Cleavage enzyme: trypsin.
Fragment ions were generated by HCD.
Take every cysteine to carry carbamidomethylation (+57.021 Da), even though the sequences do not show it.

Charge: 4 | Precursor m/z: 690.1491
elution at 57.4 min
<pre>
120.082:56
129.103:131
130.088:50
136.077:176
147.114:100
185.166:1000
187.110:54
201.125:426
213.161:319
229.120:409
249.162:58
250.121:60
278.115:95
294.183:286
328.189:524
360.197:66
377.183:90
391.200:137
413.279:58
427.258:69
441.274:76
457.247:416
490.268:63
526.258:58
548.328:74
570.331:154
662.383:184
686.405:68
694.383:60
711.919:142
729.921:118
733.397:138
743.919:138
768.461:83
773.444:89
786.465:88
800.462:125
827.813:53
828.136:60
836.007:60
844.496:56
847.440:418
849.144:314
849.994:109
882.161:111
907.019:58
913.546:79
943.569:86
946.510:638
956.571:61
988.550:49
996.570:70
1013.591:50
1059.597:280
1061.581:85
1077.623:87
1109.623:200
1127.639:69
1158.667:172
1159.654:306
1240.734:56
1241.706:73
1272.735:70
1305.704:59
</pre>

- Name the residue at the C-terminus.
  Lysine, symbol K.

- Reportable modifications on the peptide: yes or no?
  Yes. On the peptide: oxidation on M14.

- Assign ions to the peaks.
  147.11 y1 +K, 294.18 y2 +F, 457.25 y3 +Y, 570.33 y4 +I, 733.40 y5 +Y, 847.44 y6 +N, 946.51 y7 +V, 1059.60 y8 +L, 1158.67 y9 +V, 1305.70 y10 +M(+15.99), 1109.62 y18^2+, 849.14 y21^3+ +DLV, 882.16 y22^3+ +V, 213.16 b2 +IV, 328.19 b3 +D, 441.27 b4 +L, 1240.73 b11, 800.46 b14^2+ +VLM(+15.99), 849.99 b15^2+ +V, 129.10 y1-H2O, 130.09 y1-NH3, 1241.71 y10-CH4SO, 1077.62 y18-CH4SO^2+, 185.17 a2, 413.28 a4, 187.11 int(VS), 201.13 int(DL-CO), 229.12 int(DL), 250.12 int(NY-CO), 278.12 int(NY), 360.20 int(VLM(+15.99)), 377.18 int(VNY), 391.20 int(NYI), 427.26 int(VDLV), 490.27 int(LVNY), 120.08 immonium F, 136.08 immonium Y

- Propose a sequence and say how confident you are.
  1. IVDLVSELKKDVLM(+15.99)VLVNYIYFK (confident)

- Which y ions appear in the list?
  y1, y2, y3, y4, y5, y6, y7, y8, y9, y10, y18, y21 and y22.

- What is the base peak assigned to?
  The signal at m/z 185.166 corresponds to a2, namely the first 2 residues (IV), charge 1+, minus CO.